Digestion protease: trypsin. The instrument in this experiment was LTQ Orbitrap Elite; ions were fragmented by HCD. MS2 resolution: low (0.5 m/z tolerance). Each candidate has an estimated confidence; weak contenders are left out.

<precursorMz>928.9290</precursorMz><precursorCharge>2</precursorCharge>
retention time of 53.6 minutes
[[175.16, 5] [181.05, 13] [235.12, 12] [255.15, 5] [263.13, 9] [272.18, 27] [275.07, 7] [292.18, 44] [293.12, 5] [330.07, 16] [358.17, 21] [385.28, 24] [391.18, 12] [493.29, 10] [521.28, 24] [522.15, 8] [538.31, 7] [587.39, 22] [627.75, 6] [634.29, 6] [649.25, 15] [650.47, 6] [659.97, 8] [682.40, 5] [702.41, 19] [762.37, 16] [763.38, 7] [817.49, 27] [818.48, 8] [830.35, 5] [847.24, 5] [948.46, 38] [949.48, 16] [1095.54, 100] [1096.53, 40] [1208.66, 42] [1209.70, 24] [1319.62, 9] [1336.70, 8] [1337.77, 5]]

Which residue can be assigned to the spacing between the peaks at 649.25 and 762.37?
Peak-to-peak difference 113.12; matches leucine or isoleucine (L/I), residue mass 113.08.

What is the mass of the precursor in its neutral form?
1855.843 Da [(m/z − 1.00728) × 2].

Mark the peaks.
y1 175.16, y2-NH3 255.15, y2 272.18, b3 358.17, y3 385.28, a4 493.29, b4 521.28, b4 isotope 522.15, y5 587.39, b5 649.25, y11-H2O++ 659.97, y6 702.41, b6 762.37, b6 isotope 763.38, y7 817.49, y7 isotope 818.48, y8 948.46, y8 isotope 949.48, y9 1095.54, y9 isotope 1096.53, y10 1208.66, y10 isotope 1209.70, y11-NH3 1319.62, y11 1336.70, y11 isotope 1337.77

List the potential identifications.
(-17.03)-QFVYQIFMDDSDLPR (prob. 99%)

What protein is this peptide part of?
Type IV pilus assembly protein PilO (Ccel_2406, B8I5K0, Ruminiclostridium cellulolyticum), residues 439 to 453.

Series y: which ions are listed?
y1, y2, y3, y5, y6, y7, y8, y9, y10 and y11.

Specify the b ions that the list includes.
b3, b4, b5 and b6.